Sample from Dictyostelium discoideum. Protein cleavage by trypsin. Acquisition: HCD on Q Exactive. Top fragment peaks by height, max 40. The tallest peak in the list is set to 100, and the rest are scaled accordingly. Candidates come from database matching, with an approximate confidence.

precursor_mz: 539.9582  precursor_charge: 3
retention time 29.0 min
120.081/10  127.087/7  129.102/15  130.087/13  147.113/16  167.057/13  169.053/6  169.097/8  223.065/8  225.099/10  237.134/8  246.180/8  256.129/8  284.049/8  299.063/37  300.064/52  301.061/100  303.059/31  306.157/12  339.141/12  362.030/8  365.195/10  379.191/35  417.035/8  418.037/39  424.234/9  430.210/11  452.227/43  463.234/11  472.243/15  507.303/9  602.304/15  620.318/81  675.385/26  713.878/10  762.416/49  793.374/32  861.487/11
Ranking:
- HSNIPAHVSPAFNVK [99%]
Elemental formula: C73H112N22O20; Monoisotopic mass: 1616.8423 Da; Error: +6.4 ppm; Intensity explained: 53%; Bonds covered: 9 of 14; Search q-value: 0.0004; From protein: Small ribosomal subunit protein uS17 (rps11, Q54S90); Species: Dictyostelium discoideum
Peaks accounted for: immonium F (120.081) | y1-H2O (129.102) | y1-NH3 (130.087) | y1 (147.113) | int. PA (169.097) | b2 (225.099) | int. HV (237.134) | y2 (246.180) | int. SPA (256.129) | int. PAH (306.157) | b3 (339.141) | b7²⁺ (379.191) | a4 (424.234) | int. PAFN (430.210) | b4 (452.227) | b9-H2O²⁺ (463.234) | b9²⁺ (472.243) | b6-H2O (602.304) | b6 (620.318) | y6 (675.385) | y7 (762.416) | y8 (861.487)